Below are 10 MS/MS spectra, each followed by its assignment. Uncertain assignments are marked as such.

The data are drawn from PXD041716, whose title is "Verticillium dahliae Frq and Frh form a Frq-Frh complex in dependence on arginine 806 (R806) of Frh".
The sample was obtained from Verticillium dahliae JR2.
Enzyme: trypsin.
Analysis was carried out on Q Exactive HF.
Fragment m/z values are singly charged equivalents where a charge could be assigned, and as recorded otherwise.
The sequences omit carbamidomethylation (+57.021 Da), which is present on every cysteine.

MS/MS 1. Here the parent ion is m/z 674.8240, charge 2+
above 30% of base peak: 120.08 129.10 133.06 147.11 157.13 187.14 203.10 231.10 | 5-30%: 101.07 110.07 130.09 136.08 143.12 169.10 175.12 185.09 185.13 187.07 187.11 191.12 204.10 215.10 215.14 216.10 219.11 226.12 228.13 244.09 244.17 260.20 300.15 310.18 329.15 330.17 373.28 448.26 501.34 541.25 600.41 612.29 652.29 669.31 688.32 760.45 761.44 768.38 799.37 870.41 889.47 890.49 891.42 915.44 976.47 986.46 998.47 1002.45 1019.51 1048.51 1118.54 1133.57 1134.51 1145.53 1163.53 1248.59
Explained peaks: nothing assigned
Suggested sequence: no peptide assigned

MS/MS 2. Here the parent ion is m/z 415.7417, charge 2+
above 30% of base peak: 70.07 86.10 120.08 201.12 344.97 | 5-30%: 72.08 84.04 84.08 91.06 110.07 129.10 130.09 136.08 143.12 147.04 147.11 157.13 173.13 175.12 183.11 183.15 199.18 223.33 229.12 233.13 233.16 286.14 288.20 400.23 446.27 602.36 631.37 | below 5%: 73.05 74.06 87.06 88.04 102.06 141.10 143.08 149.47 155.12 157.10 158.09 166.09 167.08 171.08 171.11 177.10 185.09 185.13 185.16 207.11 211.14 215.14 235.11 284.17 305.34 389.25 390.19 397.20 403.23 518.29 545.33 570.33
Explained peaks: imm(V) 72.08; imm(T) 74.06; imm(L/I) 86.10; a1 88.04; GV-CO internal 129.10; LG-CO internal 143.12; GV internal 157.10; y1-NH3 158.09; LG internal 171.11; y1 175.12; a2 201.12; TL internal 215.14; b2 229.12; b3 286.14; y2 288.20; y3 389.25; y4 446.27; y5 545.33; y6 602.36
Suggested sequence: DLGVGTLR, more likely than not, 75% or something else, less likely, 25%

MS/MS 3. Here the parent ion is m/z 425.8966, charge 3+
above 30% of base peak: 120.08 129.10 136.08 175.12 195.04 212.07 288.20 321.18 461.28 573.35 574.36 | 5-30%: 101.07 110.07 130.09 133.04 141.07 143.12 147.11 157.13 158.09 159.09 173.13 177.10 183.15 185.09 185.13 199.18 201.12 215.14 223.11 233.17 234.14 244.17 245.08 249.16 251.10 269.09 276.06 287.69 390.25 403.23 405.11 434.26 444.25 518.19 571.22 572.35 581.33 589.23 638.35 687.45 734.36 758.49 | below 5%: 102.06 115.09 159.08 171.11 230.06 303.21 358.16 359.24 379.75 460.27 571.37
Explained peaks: nothing assigned
Suggested sequence: no confident match

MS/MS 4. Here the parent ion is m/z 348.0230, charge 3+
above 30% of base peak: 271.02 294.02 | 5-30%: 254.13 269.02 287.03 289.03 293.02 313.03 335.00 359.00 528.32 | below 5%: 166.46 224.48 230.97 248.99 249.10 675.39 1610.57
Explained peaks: nothing assigned
Suggested sequence: unidentified

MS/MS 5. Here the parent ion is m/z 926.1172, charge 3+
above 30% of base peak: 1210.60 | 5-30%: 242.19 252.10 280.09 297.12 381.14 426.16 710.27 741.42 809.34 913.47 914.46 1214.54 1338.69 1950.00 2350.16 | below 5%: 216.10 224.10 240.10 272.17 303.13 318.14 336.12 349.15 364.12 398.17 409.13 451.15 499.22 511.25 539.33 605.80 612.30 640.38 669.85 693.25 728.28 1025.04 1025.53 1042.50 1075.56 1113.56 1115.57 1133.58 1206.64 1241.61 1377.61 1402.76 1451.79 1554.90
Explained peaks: nothing assigned
Suggested sequence: none found

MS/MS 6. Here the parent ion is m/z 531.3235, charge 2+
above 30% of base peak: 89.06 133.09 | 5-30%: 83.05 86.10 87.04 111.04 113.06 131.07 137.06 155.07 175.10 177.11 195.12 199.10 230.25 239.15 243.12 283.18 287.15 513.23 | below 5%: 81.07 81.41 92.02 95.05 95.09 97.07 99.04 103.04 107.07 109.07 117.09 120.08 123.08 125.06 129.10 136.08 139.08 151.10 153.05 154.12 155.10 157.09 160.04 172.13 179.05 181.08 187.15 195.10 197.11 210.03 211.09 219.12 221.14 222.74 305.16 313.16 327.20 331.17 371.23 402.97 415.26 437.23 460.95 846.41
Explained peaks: nothing assigned
Suggested sequence: unidentified

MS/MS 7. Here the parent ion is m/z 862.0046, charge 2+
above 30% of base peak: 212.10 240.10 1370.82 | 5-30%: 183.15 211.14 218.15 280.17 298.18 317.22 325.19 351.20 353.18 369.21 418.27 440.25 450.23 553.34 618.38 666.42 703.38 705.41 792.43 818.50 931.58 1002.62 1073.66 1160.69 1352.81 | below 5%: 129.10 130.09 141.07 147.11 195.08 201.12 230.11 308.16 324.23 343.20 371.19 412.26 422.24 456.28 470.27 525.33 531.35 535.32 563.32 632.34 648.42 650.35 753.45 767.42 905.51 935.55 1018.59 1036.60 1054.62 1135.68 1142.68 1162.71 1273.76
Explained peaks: nothing assigned
Suggested sequence: unassigned

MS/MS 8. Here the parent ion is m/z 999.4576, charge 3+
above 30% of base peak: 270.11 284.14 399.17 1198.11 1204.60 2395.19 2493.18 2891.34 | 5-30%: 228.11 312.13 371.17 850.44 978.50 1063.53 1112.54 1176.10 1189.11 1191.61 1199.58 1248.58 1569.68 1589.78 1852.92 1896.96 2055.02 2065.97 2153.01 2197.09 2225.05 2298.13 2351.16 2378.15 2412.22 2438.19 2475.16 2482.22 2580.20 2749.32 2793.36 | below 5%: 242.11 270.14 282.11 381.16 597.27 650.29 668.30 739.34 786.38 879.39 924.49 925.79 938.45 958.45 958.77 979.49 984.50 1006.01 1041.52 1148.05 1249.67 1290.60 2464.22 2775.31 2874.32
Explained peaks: nothing assigned
Suggested sequence: not identified

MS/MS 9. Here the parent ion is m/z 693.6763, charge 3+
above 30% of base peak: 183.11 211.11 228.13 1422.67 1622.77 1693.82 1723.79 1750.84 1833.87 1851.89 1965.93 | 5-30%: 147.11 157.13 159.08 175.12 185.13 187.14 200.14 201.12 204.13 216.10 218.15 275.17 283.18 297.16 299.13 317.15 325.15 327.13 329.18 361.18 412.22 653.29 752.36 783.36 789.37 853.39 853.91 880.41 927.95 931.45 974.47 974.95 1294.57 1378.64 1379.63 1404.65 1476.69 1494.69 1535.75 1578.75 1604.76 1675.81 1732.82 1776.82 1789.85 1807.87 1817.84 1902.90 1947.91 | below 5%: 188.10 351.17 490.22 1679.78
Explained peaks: nothing assigned
Suggested sequence: unidentified

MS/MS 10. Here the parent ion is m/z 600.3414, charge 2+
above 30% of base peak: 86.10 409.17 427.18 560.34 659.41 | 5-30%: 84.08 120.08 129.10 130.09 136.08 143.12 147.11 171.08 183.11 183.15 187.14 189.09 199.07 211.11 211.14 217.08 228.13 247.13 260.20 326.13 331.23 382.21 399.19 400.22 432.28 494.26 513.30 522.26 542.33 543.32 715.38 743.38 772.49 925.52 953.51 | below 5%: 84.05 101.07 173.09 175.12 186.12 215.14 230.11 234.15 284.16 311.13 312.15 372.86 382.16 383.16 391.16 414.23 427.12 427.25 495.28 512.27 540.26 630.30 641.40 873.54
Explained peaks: nothing assigned
Suggested sequence: no confident match